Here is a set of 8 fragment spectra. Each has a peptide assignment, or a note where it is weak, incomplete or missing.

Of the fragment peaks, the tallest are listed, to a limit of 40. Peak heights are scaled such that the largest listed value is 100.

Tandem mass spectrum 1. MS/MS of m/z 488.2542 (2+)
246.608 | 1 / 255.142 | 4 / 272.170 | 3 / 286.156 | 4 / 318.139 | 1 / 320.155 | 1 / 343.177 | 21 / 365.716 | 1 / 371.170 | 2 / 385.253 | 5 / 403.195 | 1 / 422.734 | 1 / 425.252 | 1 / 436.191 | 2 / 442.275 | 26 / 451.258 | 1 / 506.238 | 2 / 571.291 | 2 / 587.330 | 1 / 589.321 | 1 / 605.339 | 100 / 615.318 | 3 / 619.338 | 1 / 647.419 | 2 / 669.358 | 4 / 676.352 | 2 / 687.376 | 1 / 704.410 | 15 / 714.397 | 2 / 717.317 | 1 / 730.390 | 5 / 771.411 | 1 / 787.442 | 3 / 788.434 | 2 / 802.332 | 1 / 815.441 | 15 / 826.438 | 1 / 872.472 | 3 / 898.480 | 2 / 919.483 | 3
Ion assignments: y2+ = 272.170, y3+ = 385.253, y4+ = 442.275, y5+ = 605.339, y6+ = 704.410, y7+ = 787.442, b4+ = 371.170, y2-NH3+ = 255.142, y4-NH3+ = 425.252, y6-NH3+ = 687.376, a4+ = 343.177, int(T(-h2o)VYG) = 403.195
First choice: GMT(-h2o)VYGLPR
Estimated confidence: probable, 85%
PTMs: dehydration on T3; Calculated mass: 974.5008 Da; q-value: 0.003; Order not shown by the fragments: G1-M2, P8-R9

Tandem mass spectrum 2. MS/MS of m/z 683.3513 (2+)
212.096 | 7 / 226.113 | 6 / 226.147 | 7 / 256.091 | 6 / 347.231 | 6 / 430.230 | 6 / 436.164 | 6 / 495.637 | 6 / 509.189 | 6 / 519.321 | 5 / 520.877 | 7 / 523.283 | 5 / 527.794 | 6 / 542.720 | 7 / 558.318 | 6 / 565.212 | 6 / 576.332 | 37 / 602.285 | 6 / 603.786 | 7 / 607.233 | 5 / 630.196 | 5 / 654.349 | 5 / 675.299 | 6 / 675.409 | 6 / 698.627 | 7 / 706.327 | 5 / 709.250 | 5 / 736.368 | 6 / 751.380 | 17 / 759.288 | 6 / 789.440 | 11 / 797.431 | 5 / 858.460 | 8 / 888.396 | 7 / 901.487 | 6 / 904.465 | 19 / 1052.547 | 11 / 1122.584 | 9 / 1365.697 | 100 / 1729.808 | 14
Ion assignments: y3+ = 347.231, y5+ = 519.321, y6+ = 576.332, y7+ = 675.409, y8+ = 789.440, y9+ = 904.465, y11+ = 1122.584, y6-H2O+ = 558.318
First choice: ATAAFN(deam)NVGTAISK
Estimated confidence: probable, 90%
Also possible: ATAAFNN(deam)VGTAISK [unlikely, 10%]
The site of the modification is ambiguous.
PTMs: deamidation on N6; Calculated mass: 1364.6936 Da; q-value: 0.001; Order not shown by the fragments: A1-A3, A4-F5, T10-A11, I12-K14

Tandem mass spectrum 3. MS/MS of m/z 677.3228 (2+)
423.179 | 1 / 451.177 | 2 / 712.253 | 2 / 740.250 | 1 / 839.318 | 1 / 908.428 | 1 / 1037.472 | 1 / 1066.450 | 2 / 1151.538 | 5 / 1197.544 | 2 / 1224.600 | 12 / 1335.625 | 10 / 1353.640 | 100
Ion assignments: y10+ = 1224.600, b4+ = 451.177, b6+ = 740.250, b7+ = 839.318, b9+ = 1066.450, y8-NH3+ = 1037.472, a6+ = 712.253, p+ = 1353.640
First choice: EGIEC(cam)EVINLR with a sodium ion in place of a proton (+21.982 Da) (unlocalised)
Estimated confidence: possible, 40%

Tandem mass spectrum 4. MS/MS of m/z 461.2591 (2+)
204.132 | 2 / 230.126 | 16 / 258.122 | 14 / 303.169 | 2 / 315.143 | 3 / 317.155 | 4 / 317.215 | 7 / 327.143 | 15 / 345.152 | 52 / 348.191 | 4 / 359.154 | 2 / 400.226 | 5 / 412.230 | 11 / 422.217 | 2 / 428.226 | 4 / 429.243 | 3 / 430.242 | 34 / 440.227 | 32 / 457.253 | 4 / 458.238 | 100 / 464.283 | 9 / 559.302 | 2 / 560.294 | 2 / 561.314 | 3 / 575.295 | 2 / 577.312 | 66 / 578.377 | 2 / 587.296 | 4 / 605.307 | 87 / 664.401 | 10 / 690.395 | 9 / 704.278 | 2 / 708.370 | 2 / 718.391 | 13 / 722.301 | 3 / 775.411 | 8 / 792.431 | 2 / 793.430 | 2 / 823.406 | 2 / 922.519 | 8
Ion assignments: y2+ = 204.132, y3+ = 317.215, y4+ = 464.283, b3+ = 345.152, b4+ = 458.238, b5+ = 605.307, b6+ = 718.391, b7+ = 775.411, b2-H2O+ = 258.122, b3-H2O+ = 327.143, b4-H2O+ = 440.227, b5-H2O+ = 587.296, a3+ = 317.155, a4+ = 430.242, a5+ = 577.312, a6+ = 690.395
First choice: QFS(-h2o)LFLGK
Estimated confidence: unlikely, 30%

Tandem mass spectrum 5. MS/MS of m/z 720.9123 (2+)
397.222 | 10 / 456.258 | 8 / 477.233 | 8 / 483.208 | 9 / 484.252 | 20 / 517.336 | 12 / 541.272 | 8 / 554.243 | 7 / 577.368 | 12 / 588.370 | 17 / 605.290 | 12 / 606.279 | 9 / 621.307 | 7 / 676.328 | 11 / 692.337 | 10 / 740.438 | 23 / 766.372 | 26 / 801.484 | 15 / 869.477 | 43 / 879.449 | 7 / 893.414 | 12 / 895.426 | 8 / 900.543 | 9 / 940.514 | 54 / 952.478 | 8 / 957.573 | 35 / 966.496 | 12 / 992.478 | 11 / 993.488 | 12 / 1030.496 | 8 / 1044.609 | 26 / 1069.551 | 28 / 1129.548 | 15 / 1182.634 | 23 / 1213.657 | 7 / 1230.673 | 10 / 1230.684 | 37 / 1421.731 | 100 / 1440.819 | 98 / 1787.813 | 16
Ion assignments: y5+ = 517.336, y6+ = 588.370, y8+ = 801.484, y9+ = 900.543, y10+ = 957.573, y11+ = 1044.609, y12+ = 1230.684, b3+ = 397.222, b4+ = 484.252, b5+ = 541.272, y12-NH3+ = 1213.657, a4+ = 456.258, p+ = 1440.819
First choice: PIWSGVNVAGVTLK
Estimated confidence: confident, 99%
PTMs: none; Calculated mass: 1439.8136 Da; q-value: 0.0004; Order not shown by the fragments: P1-I2, N7-V8, G10-K14

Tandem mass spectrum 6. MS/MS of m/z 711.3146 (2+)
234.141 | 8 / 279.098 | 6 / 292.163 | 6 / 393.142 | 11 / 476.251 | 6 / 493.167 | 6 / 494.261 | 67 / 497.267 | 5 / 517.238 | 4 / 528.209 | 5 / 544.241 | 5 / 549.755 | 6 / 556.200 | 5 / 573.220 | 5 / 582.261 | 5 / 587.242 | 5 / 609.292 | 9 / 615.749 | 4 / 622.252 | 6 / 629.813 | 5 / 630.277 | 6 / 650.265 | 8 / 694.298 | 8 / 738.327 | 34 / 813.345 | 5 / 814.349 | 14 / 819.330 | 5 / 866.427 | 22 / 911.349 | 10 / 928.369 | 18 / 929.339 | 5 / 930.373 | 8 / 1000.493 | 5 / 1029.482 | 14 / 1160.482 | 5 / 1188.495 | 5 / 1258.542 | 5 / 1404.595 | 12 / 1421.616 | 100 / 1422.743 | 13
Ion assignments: y2+ = 234.141, y4+ = 494.261, y5+ = 609.292, y6+ = 738.327, y7+ = 866.427, y8+ = 1029.482, y10+ = 1258.542, b2+ = 279.098, b3+ = 393.142, b4+ = 556.200, b6+ = 813.345, b7+ = 928.369, b9+ = 1188.495, y4-H2O+ = 476.251, b7-NH3+ = 911.349, a4+ = 528.209, a9+ = 1160.482, p+ = 1421.616
First choice: YN(deam)NYKEDPYSK
Estimated confidence: probable, 95%
PTMs: deamidation on N2; Calculated mass: 1420.6147 Da; Order not shown by the fragments: P8-Y9, S10-K11

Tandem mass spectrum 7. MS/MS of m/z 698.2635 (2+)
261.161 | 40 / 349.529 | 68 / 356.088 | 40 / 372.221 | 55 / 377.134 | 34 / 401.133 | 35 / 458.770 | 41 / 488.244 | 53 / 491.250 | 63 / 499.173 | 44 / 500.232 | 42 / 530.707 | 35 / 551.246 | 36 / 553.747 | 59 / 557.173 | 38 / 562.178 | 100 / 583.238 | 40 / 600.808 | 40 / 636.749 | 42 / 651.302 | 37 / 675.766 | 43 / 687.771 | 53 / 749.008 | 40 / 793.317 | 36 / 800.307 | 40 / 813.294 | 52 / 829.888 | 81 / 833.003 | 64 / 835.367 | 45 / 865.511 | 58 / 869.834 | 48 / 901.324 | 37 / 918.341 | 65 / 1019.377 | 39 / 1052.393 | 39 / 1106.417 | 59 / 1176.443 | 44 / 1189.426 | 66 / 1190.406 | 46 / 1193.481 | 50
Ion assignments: y8+ = 918.341, y9+ = 1019.377, y10+ = 1106.417, y11+ = 1193.481, b4+ = 377.134, b11+ = 1189.426, y8-NH3+ = 901.324, y11-NH3+ = 1176.443
First choice: DSSSTNLESMDTS, carrying a sodium ion in place of a proton (+21.982 Da) at an undetermined site
Estimated confidence: possible, 40%

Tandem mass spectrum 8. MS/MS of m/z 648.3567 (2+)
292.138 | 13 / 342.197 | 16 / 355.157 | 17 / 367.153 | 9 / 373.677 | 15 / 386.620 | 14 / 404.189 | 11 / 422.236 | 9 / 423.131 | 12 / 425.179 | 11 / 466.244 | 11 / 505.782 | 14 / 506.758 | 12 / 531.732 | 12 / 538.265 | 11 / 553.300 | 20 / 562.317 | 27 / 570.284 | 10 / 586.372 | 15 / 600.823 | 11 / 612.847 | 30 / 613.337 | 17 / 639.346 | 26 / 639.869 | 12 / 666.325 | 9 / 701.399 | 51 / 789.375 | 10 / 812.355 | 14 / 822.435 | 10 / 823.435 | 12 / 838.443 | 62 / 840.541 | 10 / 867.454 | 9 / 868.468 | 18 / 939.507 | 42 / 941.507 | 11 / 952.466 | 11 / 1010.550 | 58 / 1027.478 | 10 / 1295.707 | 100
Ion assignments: y5+ = 586.372, y6+ = 701.399, y8+ = 939.507, y9+ = 1010.550, y9++ = 505.782, y10++ = 562.317, y11++ = 612.847, b8+ = 823.435, y6-H2O++ = 342.197, p-H2O++ = 639.346, p+ = 1295.707, int(ATHD) = 425.179
First choice: ATIATHDLQAVR
Estimated confidence: confident, 99%
PTMs: none; Calculated mass: 1294.6993 Da; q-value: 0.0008; Order not shown by the fragments: T5-H6, Q9-R12

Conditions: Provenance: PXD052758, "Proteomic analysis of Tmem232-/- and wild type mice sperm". Material from Mus musculus was analysed. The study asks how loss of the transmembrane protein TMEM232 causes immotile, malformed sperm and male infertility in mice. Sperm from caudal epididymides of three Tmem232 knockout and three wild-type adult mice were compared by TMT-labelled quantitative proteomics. Digestion of the proteins employed trypsin. The experiment used timsTOF Pro as its mass spectrometer. Multiply charged fragments may be listed at their singly charged m/z, since the data were charge-deconvoluted.